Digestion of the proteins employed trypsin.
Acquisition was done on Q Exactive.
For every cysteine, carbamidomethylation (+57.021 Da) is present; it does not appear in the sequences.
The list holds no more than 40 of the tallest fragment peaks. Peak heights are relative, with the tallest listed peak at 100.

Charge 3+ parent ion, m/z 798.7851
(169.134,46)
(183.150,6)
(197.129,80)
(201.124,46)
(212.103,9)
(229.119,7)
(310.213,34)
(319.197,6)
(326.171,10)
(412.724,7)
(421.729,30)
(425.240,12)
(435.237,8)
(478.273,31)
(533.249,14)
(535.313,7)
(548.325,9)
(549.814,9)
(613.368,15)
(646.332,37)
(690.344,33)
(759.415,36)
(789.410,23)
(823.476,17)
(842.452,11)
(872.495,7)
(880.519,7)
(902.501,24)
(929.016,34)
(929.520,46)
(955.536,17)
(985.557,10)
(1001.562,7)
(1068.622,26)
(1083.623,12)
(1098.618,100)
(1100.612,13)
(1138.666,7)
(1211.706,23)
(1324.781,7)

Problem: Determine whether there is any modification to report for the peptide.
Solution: No, none.

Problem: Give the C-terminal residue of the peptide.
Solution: Lysine (K)

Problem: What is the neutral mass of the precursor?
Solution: 2393.333 Da, which is the difference m/z − 1.00728 multiplied by 3.

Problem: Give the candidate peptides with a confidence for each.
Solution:
* DIPVIPNPSHIIPVLVGNAETAK: very strong

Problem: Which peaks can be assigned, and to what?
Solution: int. PV-CO = 169.134; int. PV = 197.129; a2 = 201.124; int. PN = 212.103; b2 = 229.119; int. IPV = 310.213; y3 = 319.197; b3 = 326.171; b4 = 425.240; int. PSHI = 435.237; int. PNPSH = 533.249; y11++ = 549.814; int. PNPSHI = 646.332; y7 = 690.344; y8 = 789.410; y16++ = 823.476; y9 = 902.501; y18++ = 929.016; b18-H2O++ = 929.520; y19++ = 985.557; y10 = 1001.562; y21++ = 1083.623; y11 = 1098.618; y12 = 1211.706; y13 = 1324.781

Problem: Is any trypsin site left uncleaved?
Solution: Zero missed sites.

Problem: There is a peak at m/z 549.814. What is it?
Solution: Ion y11++ is the peak at m/z 549.814: the last 11 residues (PVLVGNAETAK), charge 2+.